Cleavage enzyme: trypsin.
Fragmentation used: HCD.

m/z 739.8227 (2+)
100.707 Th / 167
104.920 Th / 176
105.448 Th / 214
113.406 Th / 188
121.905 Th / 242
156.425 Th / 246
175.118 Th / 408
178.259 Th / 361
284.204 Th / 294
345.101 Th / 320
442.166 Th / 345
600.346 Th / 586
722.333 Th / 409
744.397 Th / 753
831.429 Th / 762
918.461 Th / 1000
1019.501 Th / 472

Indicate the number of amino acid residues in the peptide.
14 residues long.

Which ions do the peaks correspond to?
m/z 175.118: y1
m/z 345.101: b3
m/z 600.346: y5
m/z 744.397: y7
m/z 831.429: y8
m/z 918.461: y9
m/z 1019.501: y10

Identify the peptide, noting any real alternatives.
DDNDTSSGSSPLQR (0.99)

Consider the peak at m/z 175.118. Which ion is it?
m/z 175.118 corresponds to y1, i.e. the last residue (R), charge 1+.

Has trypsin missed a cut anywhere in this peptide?
Count: 0.